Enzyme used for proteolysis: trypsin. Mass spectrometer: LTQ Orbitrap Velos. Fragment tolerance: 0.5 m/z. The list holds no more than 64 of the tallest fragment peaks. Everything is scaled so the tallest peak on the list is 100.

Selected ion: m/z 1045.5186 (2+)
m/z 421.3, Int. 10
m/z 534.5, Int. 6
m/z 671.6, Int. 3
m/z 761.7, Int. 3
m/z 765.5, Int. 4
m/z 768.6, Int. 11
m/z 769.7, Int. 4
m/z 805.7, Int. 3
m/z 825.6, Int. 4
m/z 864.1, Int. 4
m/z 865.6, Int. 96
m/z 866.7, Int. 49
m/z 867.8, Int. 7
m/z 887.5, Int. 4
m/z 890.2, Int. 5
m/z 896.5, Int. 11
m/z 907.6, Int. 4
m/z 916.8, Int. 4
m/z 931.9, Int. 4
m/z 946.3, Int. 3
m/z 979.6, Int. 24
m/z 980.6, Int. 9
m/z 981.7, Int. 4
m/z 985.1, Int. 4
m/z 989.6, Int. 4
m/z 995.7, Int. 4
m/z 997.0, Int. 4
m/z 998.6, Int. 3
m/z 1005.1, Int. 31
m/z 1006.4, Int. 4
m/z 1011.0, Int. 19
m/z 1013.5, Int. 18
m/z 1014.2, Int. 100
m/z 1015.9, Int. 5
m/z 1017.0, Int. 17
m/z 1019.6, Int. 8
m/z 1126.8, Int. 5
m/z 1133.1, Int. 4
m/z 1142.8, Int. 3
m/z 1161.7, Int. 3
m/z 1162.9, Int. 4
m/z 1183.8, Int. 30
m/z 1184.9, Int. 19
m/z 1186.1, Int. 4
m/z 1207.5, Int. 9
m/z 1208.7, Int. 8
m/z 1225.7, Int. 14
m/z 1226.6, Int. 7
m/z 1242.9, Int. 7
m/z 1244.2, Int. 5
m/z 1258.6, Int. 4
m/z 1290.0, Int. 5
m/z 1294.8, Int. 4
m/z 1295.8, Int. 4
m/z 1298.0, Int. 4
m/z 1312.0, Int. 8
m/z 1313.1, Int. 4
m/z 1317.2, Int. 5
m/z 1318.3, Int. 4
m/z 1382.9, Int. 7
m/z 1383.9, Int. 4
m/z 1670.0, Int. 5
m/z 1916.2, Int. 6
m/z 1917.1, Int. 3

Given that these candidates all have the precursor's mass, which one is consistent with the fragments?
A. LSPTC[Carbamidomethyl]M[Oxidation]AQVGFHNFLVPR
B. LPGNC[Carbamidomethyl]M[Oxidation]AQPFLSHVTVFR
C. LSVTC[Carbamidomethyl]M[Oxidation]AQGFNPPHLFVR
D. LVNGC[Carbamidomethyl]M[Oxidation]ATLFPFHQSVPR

Which one? C, LSVTC[Carbamidomethyl]M[Oxidation]AQGFNPPHLFVR. Compare the matched b and y ions: 4 for A, 4 for B, 15 for C and 1 for D.

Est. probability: 0.99
Assigned peaks: y3 (421.3); y4 (534.5); y5 (671.6); y6 (768.6); y7 (865.6); y8 (979.6); y9 (1126.8); y10 (1183.8); y11 (1312.0); y12 (1382.9); y13++ (765.5); b8 (907.6); b11 (1225.7); b15 (1670.0); b17 (1916.2); b11-H2O (1207.5); y6 M+1 (769.7); y7 M+1 (866.7); y8 M+1 (980.6); y10 M+1 (1184.9); b11 M+1 (1226.6); y11 M+1 (1313.1); y12 M+1 (1383.9); b17 M+1 (1917.1)